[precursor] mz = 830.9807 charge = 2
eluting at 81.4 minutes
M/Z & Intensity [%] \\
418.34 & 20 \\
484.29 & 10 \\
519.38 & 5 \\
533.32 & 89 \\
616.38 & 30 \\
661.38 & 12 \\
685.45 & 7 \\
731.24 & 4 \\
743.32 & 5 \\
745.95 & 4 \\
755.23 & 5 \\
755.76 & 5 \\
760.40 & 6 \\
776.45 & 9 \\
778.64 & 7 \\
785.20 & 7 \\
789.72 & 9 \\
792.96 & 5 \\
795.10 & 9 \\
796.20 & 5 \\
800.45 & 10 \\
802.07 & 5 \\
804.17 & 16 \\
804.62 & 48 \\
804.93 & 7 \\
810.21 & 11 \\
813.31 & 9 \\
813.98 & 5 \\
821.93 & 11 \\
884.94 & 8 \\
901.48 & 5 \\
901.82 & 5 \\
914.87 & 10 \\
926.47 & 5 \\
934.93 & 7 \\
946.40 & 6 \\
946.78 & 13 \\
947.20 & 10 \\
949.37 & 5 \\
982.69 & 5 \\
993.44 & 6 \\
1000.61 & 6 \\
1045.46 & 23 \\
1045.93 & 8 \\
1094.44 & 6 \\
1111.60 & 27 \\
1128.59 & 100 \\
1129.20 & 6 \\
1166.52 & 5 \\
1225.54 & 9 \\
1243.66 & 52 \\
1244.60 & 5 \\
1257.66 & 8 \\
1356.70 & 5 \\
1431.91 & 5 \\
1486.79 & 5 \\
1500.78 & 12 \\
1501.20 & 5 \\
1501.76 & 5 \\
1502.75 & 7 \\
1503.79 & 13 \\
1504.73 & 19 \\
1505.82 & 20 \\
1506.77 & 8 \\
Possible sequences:
1) (tmtpro)-IDQVGLDVLGTAR (prob. 99%)
Modified residues: a TMTpro tag on the N-terminus
Precursor mass error: -0.7 ppm
Explained intensity: 51%
Cleavages seen: 7 of 12
Source protein: Chaperonin GroEL (groEL, A0A291QDT9)
Protein's organism: Streptomyces formicae
Measured neutral mass: 1659.947 Da
Order taken from the database: G5-D7, V8-L9, G10-A12
Fragment matches: {"b1": 418.34, "b2": 533.32, "y6": 616.38, "b3": 661.38, "b4-17": 743.32, "b4": 760.40, "b5-17": 800.45, "precursor-18^2": 821.93, "y9": 901.48, "y10-18": 982.69, "y10": 1000.61, "b7": 1045.46, "y11-17": 1111.60, "y11": 1128.59, "y12": 1243.66, "y12+i": 1244.60, "b9": 1257.66, "b12": 1486.79}

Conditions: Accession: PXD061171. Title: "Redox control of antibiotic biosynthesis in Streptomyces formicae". The sample analysed here came from Streptomyces formicae. Sample details: material: whole-cell biomass; medium: SFM agar; time: 5 days growth. Cleaved with trypsin. The instrument in this experiment was Orbitrap Eclipse; ions were fragmented by CID. Fragments were measured at unit resolution, so match them within 0.5 m/z.